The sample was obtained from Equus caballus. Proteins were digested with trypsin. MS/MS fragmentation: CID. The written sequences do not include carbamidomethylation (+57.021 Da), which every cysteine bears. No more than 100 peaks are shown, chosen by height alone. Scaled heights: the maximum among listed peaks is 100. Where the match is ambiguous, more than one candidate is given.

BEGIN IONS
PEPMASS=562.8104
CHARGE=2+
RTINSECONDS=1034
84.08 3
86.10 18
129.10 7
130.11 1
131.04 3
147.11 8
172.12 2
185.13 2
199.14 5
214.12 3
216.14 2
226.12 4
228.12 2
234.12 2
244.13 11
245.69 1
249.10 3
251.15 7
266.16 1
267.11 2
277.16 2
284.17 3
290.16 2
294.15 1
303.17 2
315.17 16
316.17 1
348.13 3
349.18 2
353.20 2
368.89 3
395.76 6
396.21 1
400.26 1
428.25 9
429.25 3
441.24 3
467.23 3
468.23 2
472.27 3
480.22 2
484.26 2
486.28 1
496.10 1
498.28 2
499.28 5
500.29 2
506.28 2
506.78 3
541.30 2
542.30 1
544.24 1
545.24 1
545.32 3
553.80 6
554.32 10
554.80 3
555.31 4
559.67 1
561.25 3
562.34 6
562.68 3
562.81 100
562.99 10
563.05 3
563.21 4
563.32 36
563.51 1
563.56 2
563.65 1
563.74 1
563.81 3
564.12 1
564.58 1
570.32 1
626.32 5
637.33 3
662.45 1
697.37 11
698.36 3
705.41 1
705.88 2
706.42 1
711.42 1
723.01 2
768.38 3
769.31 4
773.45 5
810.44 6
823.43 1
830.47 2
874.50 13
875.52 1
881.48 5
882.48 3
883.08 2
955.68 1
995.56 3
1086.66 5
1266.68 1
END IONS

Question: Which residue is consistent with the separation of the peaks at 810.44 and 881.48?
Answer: Observed 71.04, residue mass 71.04, matched to alanine (A).

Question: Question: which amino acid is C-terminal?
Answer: It is lysine (K).

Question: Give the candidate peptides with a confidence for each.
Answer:
  [+43.0058]-SLALAAAAEHK [90%]

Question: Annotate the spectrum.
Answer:
- 84.08: Imm-K-NH3
- 86.10: Imm-L/I
- 131.04: b1
- 147.11: y1
- 214.12: internal-AAA
- 216.14: a2
- 226.12: b2-H2O
- 244.13: b2
- 249.10: internal-EH-H2O
- 266.16: y2-H2O
- 267.11: internal-EH
- 284.17: y2
- 315.17: b3
- 316.17: b3 isotope
- 349.18: y7++
- 428.25: b4
- 429.25: b4 isotope
- 441.24: y9++
- 467.23: y4-NH3
- 484.26: y4
- 499.28: b5
- 500.29: b5 isotope
- 553.80: p-H2O++
- 570.32: b6
- 626.32: y6
- 697.37: y7
- 810.44: y8
- 823.43: b9-H2O
- 881.48: y9
- 882.48: y9 isotope